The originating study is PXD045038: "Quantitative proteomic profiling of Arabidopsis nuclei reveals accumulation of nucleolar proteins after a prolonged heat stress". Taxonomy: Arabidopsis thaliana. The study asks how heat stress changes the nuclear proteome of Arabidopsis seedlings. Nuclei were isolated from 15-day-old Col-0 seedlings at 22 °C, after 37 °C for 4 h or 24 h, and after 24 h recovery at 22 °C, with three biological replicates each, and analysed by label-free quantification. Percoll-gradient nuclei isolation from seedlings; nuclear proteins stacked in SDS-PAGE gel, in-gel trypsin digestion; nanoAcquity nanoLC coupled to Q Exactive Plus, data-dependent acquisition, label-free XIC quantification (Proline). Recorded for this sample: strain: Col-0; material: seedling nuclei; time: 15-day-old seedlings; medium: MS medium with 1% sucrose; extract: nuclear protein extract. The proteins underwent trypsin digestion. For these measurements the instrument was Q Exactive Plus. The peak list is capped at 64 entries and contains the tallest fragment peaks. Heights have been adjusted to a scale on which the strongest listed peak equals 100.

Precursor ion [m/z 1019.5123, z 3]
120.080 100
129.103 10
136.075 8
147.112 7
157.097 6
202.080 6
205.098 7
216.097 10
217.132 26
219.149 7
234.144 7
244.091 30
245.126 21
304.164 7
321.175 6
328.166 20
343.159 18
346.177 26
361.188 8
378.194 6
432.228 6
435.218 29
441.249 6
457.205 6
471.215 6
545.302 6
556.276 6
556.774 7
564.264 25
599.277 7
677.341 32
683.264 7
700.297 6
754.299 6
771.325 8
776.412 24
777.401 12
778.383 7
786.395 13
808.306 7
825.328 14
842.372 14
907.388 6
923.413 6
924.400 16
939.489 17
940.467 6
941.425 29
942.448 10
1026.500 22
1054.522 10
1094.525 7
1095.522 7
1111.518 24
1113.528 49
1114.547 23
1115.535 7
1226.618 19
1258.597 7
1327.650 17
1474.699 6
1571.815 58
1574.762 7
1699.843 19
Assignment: NEVNNEAAVLGFVGAPFTLSSYVIEGGSSK
Assignment confidence: 0.99
Chemical formula: C136H210N34O46
Calculated monoisotopic mass: 3055.5138 Da
Precursor mass error: +0.4 ppm
Bonds covered: 25 of 29
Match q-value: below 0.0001
Observed mass: 3055.515 Da
Order not fixed by the main ion series: N1-E2, N5-E6, G14-A15, P16-F17
Fragment ions:
y1	147.112
y2	234.144
y3	321.175
y4	378.194
y5	435.218
y6	564.264
y7	677.341
y8	776.412
y9	939.489
y10	1026.500
y11	1113.528
y12	1226.618
y13	1327.650
y15	1571.815
y15^2+	786.395
y17	1699.843
b2	244.091
b3	343.159
b4	457.205
b6	700.297
b7	771.325
b8	842.372
b9	941.425
b10	1054.522
b11	1111.518
b12	1258.597
y1-18	129.103
y11-18	1095.522
y15-18^2+	777.401
b6-17	683.264
b7-17	754.299
b8-17	825.328
b9-18	923.413
b9-17	924.400
b11-17	1094.525
a2	216.097
internal VG	157.097
internal GGS	202.080
internal GF	205.098
internal PF-28	217.132
internal PF	245.126
internal GFV	304.164
internal PFT-18	328.166
internal PFT	346.177
imm(F)	120.080
imm(Y)	136.075